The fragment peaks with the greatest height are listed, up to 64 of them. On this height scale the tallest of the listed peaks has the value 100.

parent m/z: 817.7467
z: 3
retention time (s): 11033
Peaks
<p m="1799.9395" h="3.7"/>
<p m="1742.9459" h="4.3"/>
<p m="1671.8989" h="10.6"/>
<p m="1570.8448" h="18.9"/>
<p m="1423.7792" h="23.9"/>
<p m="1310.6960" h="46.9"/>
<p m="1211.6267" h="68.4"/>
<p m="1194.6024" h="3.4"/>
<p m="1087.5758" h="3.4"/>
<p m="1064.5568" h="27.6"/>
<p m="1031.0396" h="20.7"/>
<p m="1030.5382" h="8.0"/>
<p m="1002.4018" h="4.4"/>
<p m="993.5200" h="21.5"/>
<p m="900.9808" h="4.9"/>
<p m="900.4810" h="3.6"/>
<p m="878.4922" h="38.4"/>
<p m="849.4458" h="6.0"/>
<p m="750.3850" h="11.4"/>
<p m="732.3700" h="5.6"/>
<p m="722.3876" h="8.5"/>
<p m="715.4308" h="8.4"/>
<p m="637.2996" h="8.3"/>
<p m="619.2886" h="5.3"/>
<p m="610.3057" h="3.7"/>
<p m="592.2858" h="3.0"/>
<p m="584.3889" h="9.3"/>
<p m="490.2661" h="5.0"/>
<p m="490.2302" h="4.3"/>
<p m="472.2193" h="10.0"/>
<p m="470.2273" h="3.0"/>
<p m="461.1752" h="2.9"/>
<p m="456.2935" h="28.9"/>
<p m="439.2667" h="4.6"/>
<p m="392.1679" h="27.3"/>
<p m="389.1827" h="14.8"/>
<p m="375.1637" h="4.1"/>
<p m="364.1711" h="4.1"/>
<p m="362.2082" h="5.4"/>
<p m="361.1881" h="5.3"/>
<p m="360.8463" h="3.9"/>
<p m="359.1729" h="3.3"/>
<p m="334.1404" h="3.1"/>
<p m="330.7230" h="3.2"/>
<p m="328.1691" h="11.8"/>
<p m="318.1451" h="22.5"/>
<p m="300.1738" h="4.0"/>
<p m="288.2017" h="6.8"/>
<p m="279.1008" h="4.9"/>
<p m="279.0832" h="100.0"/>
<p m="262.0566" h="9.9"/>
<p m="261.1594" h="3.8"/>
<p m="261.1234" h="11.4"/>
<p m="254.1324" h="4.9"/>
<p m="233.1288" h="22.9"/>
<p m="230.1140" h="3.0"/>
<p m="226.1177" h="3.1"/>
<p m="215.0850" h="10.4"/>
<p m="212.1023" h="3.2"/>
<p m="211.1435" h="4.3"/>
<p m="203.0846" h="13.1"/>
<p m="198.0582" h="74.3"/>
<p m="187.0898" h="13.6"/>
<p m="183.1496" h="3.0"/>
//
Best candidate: MM(ox)IPYGATFLVFADYMKPALR
ID confidence: 0.75
Alternatives: M(ox)MIPYGATFLVFADYMKPALR (prob. 0.25)
The doubt is over which residue is modified.
Organism: Chlorobaculum tepidum
Measured neutral mass: 2450.218 Da
Peaks accounted for (first sequence): internal IP-CO = 183.1496 | internal IP = 211.1435 | internal GAT-H2O = 212.1023 | b2-CH4SO+ = 215.0850 | internal GAT = 230.1140 | internal PY-CO = 233.1288 | internal PY = 261.1234 | internal FL = 261.1594 | b2+ = 279.0832 | y2+ = 288.2017 | internal PYG = 318.1451 | b3-CH4SO+ = 328.1691 | internal FAD = 334.1404 | internal TFL = 362.2082 | a3+ = 364.1711 | internal PYGA = 389.1827 | b3+ = 392.1679 | y4-NH3+ = 439.2667 | y4+ = 456.2935 | internal PYGAT = 490.2302 | y5+ = 584.3889 | internal PYGATF = 637.2996 | y6+ = 715.4308 | y7+ = 878.4922 | y16++ = 900.4810 | y16++ 13C = 900.9808 | y8+ = 993.5200 | y18++ = 1030.5382 | y9+ = 1064.5568 | y10-NH3+ = 1194.6024 | y10+ = 1211.6267 | y11+ = 1310.6960 | y12+ = 1423.7792 | y13+ = 1570.8448 | y14+ = 1671.8989 | y15+ = 1742.9459 | y16+ = 1799.9395

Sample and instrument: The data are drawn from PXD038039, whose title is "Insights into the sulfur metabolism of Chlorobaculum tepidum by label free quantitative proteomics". Organism(s): Chlorobaculum tepidum TLS. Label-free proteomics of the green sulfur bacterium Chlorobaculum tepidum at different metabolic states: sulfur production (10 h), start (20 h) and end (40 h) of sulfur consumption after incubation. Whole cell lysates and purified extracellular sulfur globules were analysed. Recorded for this sample: material: whole cell lysate; time: 40 hours post incubation. Proteins were digested with trypsin. The experiment used HCD for fragmentation.